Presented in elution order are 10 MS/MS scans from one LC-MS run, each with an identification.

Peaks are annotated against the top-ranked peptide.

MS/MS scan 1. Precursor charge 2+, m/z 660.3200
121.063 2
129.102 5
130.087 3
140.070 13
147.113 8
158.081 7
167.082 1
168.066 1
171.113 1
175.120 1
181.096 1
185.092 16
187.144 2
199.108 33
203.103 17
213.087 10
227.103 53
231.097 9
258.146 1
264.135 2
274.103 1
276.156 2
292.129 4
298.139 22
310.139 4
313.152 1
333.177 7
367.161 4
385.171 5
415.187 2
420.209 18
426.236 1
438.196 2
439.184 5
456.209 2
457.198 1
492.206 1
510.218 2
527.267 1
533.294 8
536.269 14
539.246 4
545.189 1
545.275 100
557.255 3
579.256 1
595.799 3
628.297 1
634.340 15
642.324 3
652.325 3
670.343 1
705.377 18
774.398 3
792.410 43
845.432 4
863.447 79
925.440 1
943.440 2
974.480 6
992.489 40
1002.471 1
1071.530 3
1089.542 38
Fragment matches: 545.275 [y11(2+)]; 863.447 [y9]; 227.103 [internal PE]; 792.410 [y8]; 992.489 [y10]; 1089.542 [y11]; 199.108 [internal TP]; 298.139 [internal PEA]; 420.209 [y4]; 705.377 [y7]; 203.103 [a2]; 634.340 [y6]; 536.269 [y11-18(2+)]; 213.087 [b2-18]; 231.097 [b2]; 533.294 [y5]; 147.113 [y1]; 333.177 [y3]; 974.480 [y10-18]; 129.102 [y1-18]; 439.184 [b4-18]; 385.171 [internal PEAS]; 310.139 [b3-18]; 845.432 [y9-18]; 774.398 [y8-18]; 557.255 [internal PEASAT]; 130.087 [y1-17]; 595.799 [y12(2+)]; 1071.530 [y11-18]; 456.209 [internal PEASA]; 276.156 [y2]; 510.218 [b5-18]; 258.146 [y2-18]; 274.103 [internal SGE]; 457.198 [b4]; 171.113 [internal TP-28]; 181.096 [internal TP-18]
Best match: ETPEASATISGEK
How sure: 99%
Chemical formula: C54H90N14O24
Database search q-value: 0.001
Residues whose order the peaks leave open: none

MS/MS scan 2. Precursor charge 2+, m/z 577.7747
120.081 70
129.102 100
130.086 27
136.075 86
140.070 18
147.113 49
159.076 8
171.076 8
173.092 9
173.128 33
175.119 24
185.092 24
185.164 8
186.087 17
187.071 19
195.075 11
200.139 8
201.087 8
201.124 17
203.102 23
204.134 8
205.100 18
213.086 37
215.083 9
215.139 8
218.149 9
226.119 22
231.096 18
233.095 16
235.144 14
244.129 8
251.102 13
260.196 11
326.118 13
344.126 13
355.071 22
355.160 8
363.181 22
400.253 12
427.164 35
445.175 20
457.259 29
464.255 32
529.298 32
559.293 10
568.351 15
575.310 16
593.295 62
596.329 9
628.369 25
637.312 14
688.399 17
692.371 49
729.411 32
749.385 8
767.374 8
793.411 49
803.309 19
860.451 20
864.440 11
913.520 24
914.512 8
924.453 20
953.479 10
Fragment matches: 129.102 [y1-18]; 593.295 [y5]; 793.411 [y7]; 147.113 [y1]; 213.086 [b2-18]; 729.411 [y7-64]; 464.255 [y4]; 529.298 [y5-64]; 130.086 [y1-17]; 628.369 [y6-64]; 203.102 [a2]; 924.453 [y8]; 445.175 [b4-18]; 860.451 [y8-64]; 231.096 [b2]; 344.126 [b3-18]; 400.253 [y4-64]; 260.196 [y2]
Best match: ETMTVEGM[Oxidation]IK
How sure: 99%
Chemical formula: C47H83N11O18S2
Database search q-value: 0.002
Residues whose order the peaks leave open: E1-T2, T4-V5, G7-M8

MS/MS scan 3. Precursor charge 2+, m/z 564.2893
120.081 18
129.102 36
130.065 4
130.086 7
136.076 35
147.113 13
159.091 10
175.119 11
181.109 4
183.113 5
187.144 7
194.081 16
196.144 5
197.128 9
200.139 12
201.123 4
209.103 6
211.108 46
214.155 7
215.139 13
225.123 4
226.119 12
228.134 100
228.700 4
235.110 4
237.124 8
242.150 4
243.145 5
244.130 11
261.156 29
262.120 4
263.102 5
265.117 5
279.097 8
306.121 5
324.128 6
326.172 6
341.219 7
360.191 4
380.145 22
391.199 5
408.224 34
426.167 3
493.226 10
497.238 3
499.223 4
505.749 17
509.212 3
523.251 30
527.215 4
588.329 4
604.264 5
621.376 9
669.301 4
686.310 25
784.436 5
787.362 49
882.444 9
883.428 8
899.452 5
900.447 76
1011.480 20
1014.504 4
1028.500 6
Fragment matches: 228.134 [b2]; 900.447 [y7]; 787.362 [y6]; 211.108 [b2-17]; 129.102 [y1-18]; 136.076 [Imm-Y]; 408.224 [y3]; 523.251 [y4]; 261.156 [y2]; 686.310 [y5]; 380.145 [internal TYD]; 1011.480 [y8-17]; 120.081 [Imm-F]; 505.749 [y8-18(2+)]; 147.113 [y1]; 215.139 [internal LT]; 200.139 [a2]; 244.130 [y2-17]; 493.226 [internal LTYD]; 197.128 [internal LT-18]; 882.444 [y7-18]; 279.097 [internal YD]; 883.428 [y7-17]; 237.124 [internal TY-28]; 130.086 [y1-17]; 187.144 [internal LT-28]; 341.219 [b3]; 214.155 [internal QL-28]; 1028.500 [y8]; 391.199 [y3-17]; 243.145 [y2-18]; 265.117 [internal TY]; 263.102 [internal DF]; 262.120 [internal FN]; 242.150 [internal QL]; 235.110 [internal DF-28]; 527.215 [internal TYDF]; 426.167 [internal YDF]
Best match: VQLTYDFNK
How sure: 99%
Chemical formula: C52H78N12O16
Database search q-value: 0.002
Residues whose order the peaks leave open: none

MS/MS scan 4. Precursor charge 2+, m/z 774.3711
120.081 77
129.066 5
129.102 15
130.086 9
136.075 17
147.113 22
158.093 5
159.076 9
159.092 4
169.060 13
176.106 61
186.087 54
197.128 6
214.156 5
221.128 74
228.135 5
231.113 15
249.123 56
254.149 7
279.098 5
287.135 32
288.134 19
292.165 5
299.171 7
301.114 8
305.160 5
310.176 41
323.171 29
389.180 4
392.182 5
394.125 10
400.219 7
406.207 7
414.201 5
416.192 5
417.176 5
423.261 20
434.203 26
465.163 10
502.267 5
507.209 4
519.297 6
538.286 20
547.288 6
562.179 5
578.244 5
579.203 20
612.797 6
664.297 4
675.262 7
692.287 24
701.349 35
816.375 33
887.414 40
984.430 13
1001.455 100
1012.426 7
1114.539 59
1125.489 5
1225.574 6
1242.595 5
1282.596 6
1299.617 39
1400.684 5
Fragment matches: 1001.455 [y8]; 120.081 [Imm-F]; 221.128 [a2]; 1114.539 [y9]; 249.123 [b2]; 186.087 [internal GQ]; 310.176 [y2]; 887.414 [y7]; 1299.617 [y11]; 701.349 [y5]; 816.375 [y6]; 287.135 [internal TGQ]; 434.203 [b4]; 147.113 [y1]; 538.286 [y4]; 423.261 [y3]; 288.134 [b3-18]; 136.075 [Imm-Y]; 231.113 [b2-18]; 129.102 [y1-18]; 984.430 [y8-17]; 394.125 [internal DYD]; 465.163 [internal ADYD]; 130.086 [y1-17]; 159.076 [internal TG]; 301.114 [internal NAD]; 299.171 [internal GQI]; 406.207 [a4]; 400.219 [internal TGQI]; 1282.596 [y11-17]; 1225.574 [y10-17]; 612.797 [y10-18(2+)]; 547.288 [b5]; 416.192 [b4-18]; 279.098 [internal DY]; 392.182 [internal YDI]; 414.201 [internal INAD]; 158.093 [internal GQ-28]; 292.165 [y2-18]; 1125.489 [b10]; 228.135 [internal IN]; 1242.595 [y10]; 417.176 [b4-17]; 507.209 [internal DYDI]
Best match: FTGQINADYDIYK
How sure: 99%
Chemical formula: C71H102N16O23
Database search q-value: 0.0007
Residues whose order the peaks leave open: F1-T2

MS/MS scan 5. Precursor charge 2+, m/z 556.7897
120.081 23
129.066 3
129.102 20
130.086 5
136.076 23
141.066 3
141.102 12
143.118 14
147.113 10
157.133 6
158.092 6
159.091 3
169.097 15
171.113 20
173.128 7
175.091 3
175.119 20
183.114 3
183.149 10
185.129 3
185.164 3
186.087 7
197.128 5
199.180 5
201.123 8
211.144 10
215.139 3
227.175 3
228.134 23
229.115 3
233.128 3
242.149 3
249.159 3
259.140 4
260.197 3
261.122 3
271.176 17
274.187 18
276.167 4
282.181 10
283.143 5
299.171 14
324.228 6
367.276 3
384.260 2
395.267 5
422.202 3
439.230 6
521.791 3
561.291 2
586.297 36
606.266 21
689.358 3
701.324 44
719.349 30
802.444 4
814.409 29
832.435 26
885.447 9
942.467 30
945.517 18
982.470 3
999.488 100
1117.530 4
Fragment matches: 999.488 [y9]; 701.324 [y5]; 586.297 [y4]; 942.467 [y8]; 814.409 [y6]; 120.081 [Imm-F]; 136.076 [Imm-Y]; 228.134 [b3]; 175.119 [y1]; 171.113 [b2]; 271.176 [a4]; 299.171 [b4]; 143.118 [a2]; 885.447 [y7]; 186.087 [internal GGA]; 158.092 [y1-17]; 439.230 [y3]; 157.133 [internal AI-28]; 259.140 [y2-17]; 276.167 [y2]; 982.470 [y9-17]; 185.129 [internal AI]; 422.202 [y3-17]; 242.149 [internal GAI]; 129.066 [internal GA]
Best match: IGGAIDFYTR
How sure: 99%
Chemical formula: C51H77N13O15
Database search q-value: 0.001
Residues whose order the peaks leave open: none

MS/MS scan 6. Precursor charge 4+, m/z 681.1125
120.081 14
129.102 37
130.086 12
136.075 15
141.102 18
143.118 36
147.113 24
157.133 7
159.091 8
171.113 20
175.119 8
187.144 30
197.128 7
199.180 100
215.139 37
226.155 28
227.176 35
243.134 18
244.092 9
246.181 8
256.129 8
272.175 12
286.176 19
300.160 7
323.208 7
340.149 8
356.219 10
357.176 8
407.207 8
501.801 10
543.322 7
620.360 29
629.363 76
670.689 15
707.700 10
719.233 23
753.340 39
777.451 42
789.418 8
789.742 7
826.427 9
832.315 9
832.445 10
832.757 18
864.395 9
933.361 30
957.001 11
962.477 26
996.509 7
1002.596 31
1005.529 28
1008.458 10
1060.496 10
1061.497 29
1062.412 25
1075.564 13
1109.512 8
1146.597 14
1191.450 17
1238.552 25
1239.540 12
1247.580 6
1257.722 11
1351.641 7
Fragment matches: 199.180 [a2]; 629.363 [y12(2+)]; 777.451 [y7]; 129.102 [y1-18]; 227.176 [b2]; 1002.596 [y9]; 620.360 [y12-18(2+)]; 1005.529 [y19(2+)]; 147.113 [y1]; 670.689 [y19(3+)]; 120.081 [Imm-F]; 130.086 [y1-17]; 1257.722 [y12]; 957.001 [y18(2+)]; 356.219 [b3]; 501.801 [y9(2+)]; 357.176 [internal LDQ]; 256.129 [internal PGT]; 789.418 [y22(3+)]; 246.181 [y2]; 323.208 [internal PPK]; 543.322 [y10-18(2+)]
Best match: LLELDQPPKADEDPGTPKPVSFTVK
How sure: 90%
Chemical formula: C123H197N29O40
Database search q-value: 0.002
Residues whose order the peaks leave open: L4-Q6, P8-D13, P14-T16, P17-K18, P19-T23

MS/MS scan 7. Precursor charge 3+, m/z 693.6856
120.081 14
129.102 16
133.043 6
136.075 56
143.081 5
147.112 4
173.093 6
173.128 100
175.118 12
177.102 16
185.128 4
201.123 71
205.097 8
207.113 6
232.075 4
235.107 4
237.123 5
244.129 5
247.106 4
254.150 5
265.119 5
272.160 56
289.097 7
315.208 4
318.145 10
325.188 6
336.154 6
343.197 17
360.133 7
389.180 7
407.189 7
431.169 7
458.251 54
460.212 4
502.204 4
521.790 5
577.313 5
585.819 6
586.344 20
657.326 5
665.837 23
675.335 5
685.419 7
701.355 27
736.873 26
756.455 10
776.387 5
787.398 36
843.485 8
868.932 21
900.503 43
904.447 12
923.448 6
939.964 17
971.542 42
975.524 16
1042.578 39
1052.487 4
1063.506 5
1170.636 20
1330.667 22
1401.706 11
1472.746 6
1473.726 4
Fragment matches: 173.128 [a2]; 201.123 [b2]; 272.160 [b3]; 136.075 [Imm-Y]; 458.251 [y3]; 900.503 [y8]; 971.542 [y9]; 1042.578 [y10]; 787.398 [y15(2+)]; 701.355 [y13(2+)]; 736.873 [y14(2+)]; 665.837 [y12(2+)]; 1330.667 [y12]; 868.932 [y16(2+)]; 1170.636 [y11]; 586.344 [y4]; 939.964 [y18(2+)]; 343.197 [b4]; 175.118 [y1]; 904.447 [y17(2+)]; 1401.706 [y13]; 756.455 [y6]; 318.145 [internal AYT-18]; 843.485 [y7]; 360.133 [internal AC[Carbamidomethyl]Q]; 685.419 [y5]; 407.189 [internal AAYT]; 289.097 [internal C[Carbamidomethyl]Q]; 431.169 [internal AAC[Carbamidomethyl]Q]; 133.043 [Imm-C(cam)]; 336.154 [internal AYT]; 207.113 [internal AY-28]; 325.188 [b4-18]; 173.093 [internal TA]; 585.819 [y11(2+)]; 1472.746 [y14]; 143.081 [internal AA]; 657.326 [y12-17(2+)]; 265.119 [internal YT]; 237.123 [internal YT-28]; 244.129 [internal TAA]; 577.313 [y11-17(2+)]; 254.150 [b3-18]; 521.790 [y10(2+)]; 235.107 [internal AY]; 247.106 [internal YT-18]; 185.128 [internal LA]; 232.075 [internal AC[Carbamidomethyl]]
Best match: SLAAYTAAC[Carbamidomethyl]QAAGSAVKPWR
How sure: 99%
Chemical formula: C91H143N27O27S
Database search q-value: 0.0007
Residues whose order the peaks leave open: S1-L2, P18-W19

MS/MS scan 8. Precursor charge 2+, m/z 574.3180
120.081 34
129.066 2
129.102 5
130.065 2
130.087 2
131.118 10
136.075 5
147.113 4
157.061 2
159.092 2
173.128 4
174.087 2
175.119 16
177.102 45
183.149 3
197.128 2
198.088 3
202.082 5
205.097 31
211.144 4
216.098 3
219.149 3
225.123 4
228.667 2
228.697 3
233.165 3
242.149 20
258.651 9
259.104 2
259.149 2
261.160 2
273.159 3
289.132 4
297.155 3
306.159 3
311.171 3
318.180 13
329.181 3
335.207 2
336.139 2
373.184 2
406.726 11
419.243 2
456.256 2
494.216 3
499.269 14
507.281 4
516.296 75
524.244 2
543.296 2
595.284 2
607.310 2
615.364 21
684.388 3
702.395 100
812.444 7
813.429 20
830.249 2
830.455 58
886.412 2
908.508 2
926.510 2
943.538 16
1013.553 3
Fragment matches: 702.395 [y6]; 516.296 [y4]; 830.455 [y7]; 177.102 [a2]; 120.081 [Imm-F]; 205.097 [b2]; 615.364 [y5]; 813.429 [y7-17]; 242.149 [internal LQ]; 943.538 [y8]; 175.119 [y1]; 499.269 [y4-17]; 318.180 [b3]; 406.726 [y7-18(2+)]; 812.444 [y7-18]; 211.144 [internal PL]; 289.132 [y2-17]; 233.165 [internal FL-28]; 183.149 [internal PL-28]; 306.159 [y2]; 311.171 [internal LQS-18]; 329.181 [internal LQS]; 216.098 [internal QS]; 198.088 [internal QS-18]; 684.388 [y6-18]; 261.160 [internal FL]; 419.243 [y3]; 197.128 [internal VP]; 926.510 [y8-17]
Best match: GFLQSVPLMR
How sure: 99%
Chemical formula: C52H86N14O13S
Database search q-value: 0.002
Residues whose order the peaks leave open: G1-F2

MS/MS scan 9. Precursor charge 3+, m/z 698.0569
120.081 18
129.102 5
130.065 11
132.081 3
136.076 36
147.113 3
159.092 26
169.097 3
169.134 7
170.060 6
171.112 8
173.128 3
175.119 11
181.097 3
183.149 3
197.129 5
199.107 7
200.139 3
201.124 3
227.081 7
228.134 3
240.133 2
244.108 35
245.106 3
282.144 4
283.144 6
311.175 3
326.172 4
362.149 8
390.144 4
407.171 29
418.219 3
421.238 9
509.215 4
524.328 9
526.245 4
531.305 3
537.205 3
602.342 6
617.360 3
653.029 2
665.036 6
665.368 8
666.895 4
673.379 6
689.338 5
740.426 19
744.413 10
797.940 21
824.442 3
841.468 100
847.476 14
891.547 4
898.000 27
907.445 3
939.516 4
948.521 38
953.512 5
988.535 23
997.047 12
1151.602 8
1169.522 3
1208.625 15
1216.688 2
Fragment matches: 948.521 [y16(2+)]; 898.000 [y15(2+)]; 988.535 [y17-17(2+)]; 797.940 [y13(2+)]; 740.426 [y12(2+)]; 120.081 [Imm-F]; 847.476 [y14(2+)]; 997.047 [y17(2+)]; 175.119 [y1]; 524.328 [y8(2+)]; 665.368 [y17(3+) isotope]; 169.134 [a2]; 665.036 [y17(3+)]; 197.129 [b2]; 666.895 [y11(2+)]; 891.547 [y7]; 939.516 [y16-18(2+)]; 617.360 [y10(2+)]; 1216.688 [y10-17]
Best match: VPTTVDFVADRPFLFVIR
How sure: 99%
Chemical formula: C100H154N24O25
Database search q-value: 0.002
Residues whose order the peaks leave open: A9-D10, P12-I17
Likely co-fragmented peptide: WGYFPAAALGWR, 2+, precursor 697.85. Ions: 244.108 [b2]; 407.171 [b3]; 418.219 [y3]; 531.305 [y4]; 602.342 [y5]; 673.379 [y6]; 744.413 [y7]; 841.468 [y8]; 1151.602 [y10]; 1208.625 [y11]

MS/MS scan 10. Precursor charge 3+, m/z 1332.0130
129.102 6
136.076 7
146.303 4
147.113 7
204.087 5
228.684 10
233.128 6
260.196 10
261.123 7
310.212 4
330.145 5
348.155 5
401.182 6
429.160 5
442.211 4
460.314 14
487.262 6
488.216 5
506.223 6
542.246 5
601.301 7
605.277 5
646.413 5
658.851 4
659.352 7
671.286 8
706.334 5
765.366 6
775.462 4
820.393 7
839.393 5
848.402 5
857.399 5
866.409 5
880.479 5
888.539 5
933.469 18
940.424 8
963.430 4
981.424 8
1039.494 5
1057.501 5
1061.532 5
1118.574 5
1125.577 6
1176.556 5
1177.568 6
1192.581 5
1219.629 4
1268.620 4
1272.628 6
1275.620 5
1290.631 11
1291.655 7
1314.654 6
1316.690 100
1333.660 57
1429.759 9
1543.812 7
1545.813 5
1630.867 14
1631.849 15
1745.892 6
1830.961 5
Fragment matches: 1316.690 [y12]; 460.314 [y4]; 1630.867 [y15]; 1290.631 [b13]; 260.196 [y2]; 1429.759 [y13]; 671.286 [internal PTDDIE]; 981.424 [b10]; 147.113 [y1]; 1543.812 [y14]; 136.076 [Imm-Y]; 261.123 [internal PY]; 1272.628 [b13-18]; 506.223 [internal PYSAS]; 765.366 [b8]; 1745.892 [b18]; 233.128 [internal PY-28]; 129.102 [y1-18]; 348.155 [internal PYS]; 646.413 [y6]; 429.160 [internal PTDD]; 848.402 [b9-18]; 605.277 [b6-18]; 1830.961 [y17]; 1118.574 [y10]; 330.145 [internal PYS-18]; 888.539 [y8]; 542.246 [internal PTDDI]; 866.409 [b9]; 442.211 [b5-18]; 963.430 [b10-18]; 1219.629 [y11]; 310.212 [internal PLV]; 775.462 [y7]; 658.851 [y12(2+)]
Best match: GIASMYAATDPLVIVDGAPYSASLSNIPTDDIESVTVLK
How sure: 90%
Chemical formula: C177H285N41O61S
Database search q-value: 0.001
Residues whose order the peaks leave open: G1-A8, P11-V13, I14-A18, P19-A22, S23-L24, S34-V35, T36-V37

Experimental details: Digestion was done with trypsin. Tandem mass spectra were obtained on Q Exactive HF by means of HCD fragmentation.